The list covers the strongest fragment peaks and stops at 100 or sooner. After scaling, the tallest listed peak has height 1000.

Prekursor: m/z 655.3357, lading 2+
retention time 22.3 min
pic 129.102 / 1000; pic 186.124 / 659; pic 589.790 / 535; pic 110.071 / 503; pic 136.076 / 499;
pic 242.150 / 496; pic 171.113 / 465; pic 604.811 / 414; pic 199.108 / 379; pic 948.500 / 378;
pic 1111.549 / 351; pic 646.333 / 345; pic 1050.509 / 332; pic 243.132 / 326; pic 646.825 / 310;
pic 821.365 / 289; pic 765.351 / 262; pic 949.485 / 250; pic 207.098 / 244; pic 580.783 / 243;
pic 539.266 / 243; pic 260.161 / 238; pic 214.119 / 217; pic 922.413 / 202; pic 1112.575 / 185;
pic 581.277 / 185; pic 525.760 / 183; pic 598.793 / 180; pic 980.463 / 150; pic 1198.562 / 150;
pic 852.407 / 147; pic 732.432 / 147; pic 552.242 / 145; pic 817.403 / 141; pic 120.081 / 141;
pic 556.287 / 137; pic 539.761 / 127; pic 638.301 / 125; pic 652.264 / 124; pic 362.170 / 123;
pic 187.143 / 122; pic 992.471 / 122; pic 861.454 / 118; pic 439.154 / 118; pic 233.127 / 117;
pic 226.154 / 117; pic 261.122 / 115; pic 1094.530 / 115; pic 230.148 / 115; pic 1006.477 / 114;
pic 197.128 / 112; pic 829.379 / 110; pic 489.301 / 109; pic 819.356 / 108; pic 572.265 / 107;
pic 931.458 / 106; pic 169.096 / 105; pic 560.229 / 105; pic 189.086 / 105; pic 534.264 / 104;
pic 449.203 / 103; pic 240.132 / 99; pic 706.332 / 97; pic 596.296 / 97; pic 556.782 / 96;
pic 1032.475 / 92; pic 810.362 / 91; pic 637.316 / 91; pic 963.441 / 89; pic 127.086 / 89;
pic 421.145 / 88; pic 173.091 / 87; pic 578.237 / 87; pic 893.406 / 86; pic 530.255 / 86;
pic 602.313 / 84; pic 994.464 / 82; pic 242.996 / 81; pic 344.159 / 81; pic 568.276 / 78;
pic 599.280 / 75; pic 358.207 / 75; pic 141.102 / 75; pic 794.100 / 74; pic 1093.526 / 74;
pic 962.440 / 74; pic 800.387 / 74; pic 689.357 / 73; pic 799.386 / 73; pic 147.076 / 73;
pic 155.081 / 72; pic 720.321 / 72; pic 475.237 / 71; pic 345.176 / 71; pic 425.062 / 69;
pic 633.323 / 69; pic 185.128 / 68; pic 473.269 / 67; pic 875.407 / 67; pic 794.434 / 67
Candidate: TPYSEKDTKQI
Probability: 0.99
PTMs: none; Molecular formula: C57H92N14O21; Theoretical neutral mass: 1308.6561 Da; Precursor error: +0.5 ppm; Bonds covered: 10 of 10; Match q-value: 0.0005; Species: Homo sapiens; Measured neutral mass: 1308.657 Da; Residues the ladder does not order: none
Peak annotations: {"y2": 260.161, "y4": 489.301, "y6": 732.432, "y7": 861.454, "y8": 948.500, "y9": 1111.549, "y9^2": 556.287, "y10^2": 604.811, "b2": 199.108, "b3": 362.170, "b4": 449.203, "b5": 578.237, "b6": 706.332, "b7": 821.365, "b8": 922.413, "b9": 1050.509, "b9^2": 525.760, "b10^2": 589.790, "y2-H2O": 242.150, "y2-NH3": 243.132, "y6-NH3^2": 358.207, "y8-NH3": 931.458, "y9-NH3": 1094.530, "y10-NH3^2": 596.296, "b3-H2O": 344.159, "b5-H2O": 560.229, "b10-H2O^2": 580.783, "b10-NH3^2": 581.277, "a2": 171.113, "precursor-H2O^2": 646.333, "precursor-NH3^2": 646.825, "int TK": 230.148, "int PY-CO": 233.127, "int PY": 261.122, "int SEK": 345.176, "int KDTK": 473.269, "int PYSEKD": 720.321, "imm(Y)": 136.076}

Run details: Species listed for the study: Escherichia coli and Homo sapiens. Conditions of this sample: strain: A549; material: cells. There was no protease digestion in this experiment. Acquisition: HCD on Orbitrap Exploris 480.